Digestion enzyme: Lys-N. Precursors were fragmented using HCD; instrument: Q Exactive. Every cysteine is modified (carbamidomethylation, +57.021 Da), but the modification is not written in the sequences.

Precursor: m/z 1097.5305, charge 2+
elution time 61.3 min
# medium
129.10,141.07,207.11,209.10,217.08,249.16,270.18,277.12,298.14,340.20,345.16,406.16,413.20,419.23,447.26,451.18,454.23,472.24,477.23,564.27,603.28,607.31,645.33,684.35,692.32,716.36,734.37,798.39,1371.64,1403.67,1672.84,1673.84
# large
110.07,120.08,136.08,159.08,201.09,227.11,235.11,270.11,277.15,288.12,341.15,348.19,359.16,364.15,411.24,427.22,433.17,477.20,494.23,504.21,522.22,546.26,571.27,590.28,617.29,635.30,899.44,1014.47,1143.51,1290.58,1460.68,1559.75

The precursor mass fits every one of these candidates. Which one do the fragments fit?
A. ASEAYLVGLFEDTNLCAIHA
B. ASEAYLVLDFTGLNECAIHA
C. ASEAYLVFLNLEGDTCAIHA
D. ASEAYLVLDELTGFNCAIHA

The peptide is ASEAYLVGLFEDTNLCAIHA (A).

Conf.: almost certain
Peak assignments: 227.11: y2, 340.20: y3, 411.24: y4, 571.27: y5, 684.35: y6, 798.39: y7, 899.44: y8, 1014.47: y9, 1143.51: y10, 1290.58: y11, 1403.67: y12, 1460.68: y13, 1559.75: y14, 1672.84: y15, 159.08: b2, 288.12: b3, 359.16: b4, 522.22: b5, 635.30: b6, 734.37: b7, 209.10: y2-H2O, 141.07: b2-H2O, 270.11: b3-H2O, 341.15: b4-H2O, 504.21: b5-H2O, 617.29: b6-H2O, 716.36: b7-H2O, 494.23: a5, 607.31: a6, 201.09: internal EA, 207.11: internal AY-CO, 217.08: internal SE, 235.11: internal AY, 249.16: internal YL-CO, 270.18: internal LVG, 277.12: internal FE, 277.15: internal YL, 345.16: internal LCA, 348.19: internal AYL, 364.15: internal EAY, 447.26: internal AYLV, 451.18: internal SEAY, 477.23: internal EAYL, 110.07: H immonium, 120.08: F immonium, 136.08: Y immonium, 1673.84: y15+i